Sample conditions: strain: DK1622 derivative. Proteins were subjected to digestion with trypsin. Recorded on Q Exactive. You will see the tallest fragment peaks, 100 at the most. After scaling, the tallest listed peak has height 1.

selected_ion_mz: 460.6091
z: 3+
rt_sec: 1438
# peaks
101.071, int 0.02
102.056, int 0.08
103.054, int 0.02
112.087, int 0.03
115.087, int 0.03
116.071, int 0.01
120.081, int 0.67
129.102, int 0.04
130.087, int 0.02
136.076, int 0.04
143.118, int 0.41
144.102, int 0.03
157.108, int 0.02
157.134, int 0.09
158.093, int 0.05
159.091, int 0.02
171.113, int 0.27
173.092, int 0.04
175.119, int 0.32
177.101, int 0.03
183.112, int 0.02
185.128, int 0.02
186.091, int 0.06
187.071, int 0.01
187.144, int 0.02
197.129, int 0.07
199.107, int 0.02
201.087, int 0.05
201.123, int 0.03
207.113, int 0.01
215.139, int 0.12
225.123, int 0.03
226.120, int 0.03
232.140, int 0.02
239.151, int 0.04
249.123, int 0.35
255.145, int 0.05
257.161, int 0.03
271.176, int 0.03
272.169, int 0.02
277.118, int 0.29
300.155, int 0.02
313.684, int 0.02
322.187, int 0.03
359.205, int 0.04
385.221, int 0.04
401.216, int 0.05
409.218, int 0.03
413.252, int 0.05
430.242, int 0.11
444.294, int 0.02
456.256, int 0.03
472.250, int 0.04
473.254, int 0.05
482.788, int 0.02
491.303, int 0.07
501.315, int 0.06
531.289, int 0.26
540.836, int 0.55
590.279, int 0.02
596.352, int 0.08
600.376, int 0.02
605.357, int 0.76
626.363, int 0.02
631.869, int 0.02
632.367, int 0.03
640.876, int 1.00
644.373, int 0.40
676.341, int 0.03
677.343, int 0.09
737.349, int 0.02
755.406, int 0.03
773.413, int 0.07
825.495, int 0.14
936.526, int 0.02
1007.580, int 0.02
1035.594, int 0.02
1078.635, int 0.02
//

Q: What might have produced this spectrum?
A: VAEVRPQVGGLVR
Confidence: 99%
Next best: none close

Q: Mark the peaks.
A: 175.12 [y1]; 444.29 [y4]; 501.32 [y5]; 825.50 [y8]; 413.25 [y8++]; 491.30 [y9++]; 540.84 [y10++]; 605.36 [y11++]; 640.88 [y12++]; 171.11 [b2]; 300.16 [b3]; 936.53 [b9]; 157.11 [y1-H2O]; 158.09 [y1-NH3]; 257.16 [y2-NH3]; 482.79 [y9-NH3++]; 596.35 [y11-H2O++]; 631.87 [y12-H2O++]; 632.37 [y12-NH3++]; 143.12 [a2]; 173.09 [internal AE-CO]; 201.09 [internal AE]; 226.12 [internal PQ]; 385.22 [internal EVR]; 456.26 [internal AEVR]; 101.07 [imm. Q]; 102.06 [imm. E]; 112.09 [imm. R-NH3]

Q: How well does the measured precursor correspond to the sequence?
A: The error is +0.7 ppm, given a calculated m/z of 460.6088.